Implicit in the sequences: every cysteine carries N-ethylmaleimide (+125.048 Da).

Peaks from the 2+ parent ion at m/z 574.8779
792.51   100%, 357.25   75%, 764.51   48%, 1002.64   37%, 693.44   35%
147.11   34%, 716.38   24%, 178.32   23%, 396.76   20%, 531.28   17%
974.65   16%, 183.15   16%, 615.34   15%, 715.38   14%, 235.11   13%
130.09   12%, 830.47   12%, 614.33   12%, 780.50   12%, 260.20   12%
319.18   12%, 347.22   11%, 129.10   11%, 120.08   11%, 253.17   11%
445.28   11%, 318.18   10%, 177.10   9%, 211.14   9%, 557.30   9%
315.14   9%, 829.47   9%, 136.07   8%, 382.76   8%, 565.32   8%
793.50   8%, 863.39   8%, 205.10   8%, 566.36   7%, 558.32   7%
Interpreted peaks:
- 147.11: y1
- 260.20: y2
- 357.25: y3
- 780.50: y7
- 693.44: b6
- 347.22: b6^2+
- 792.51: b7
- 396.76: b7^2+
- 445.28: b8^2+
- 1002.64: b9
- 129.10: y1-18
- 130.09: y1-17
- 253.17: b2-17
- 764.51: a7
- 974.65: a9
- 566.36: prec-17^2+
- 183.15: internal PL-28
- 211.14: internal PL
Best candidate: IRVPLNVPIK [98%]
Mods: none
Elemental formula: C54H97N15O12
Theoretical neutral mass: 1147.7441 Da
Mass error: -2.5 ppm
Share of listed intensity explained: 65%
Bond coverage: 5 of 9
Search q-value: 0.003

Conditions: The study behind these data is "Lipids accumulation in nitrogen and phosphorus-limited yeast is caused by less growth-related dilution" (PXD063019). The study's record names Yarrowia lipolytica and Rhodotorula toruloides. Sample details: strain: IFO0880; material: cells; method: label-free data-dependent acquisition, Orbitrap Fusion Lumos. Proteolysis was carried out with trypsin. Fragmentation type: HCD.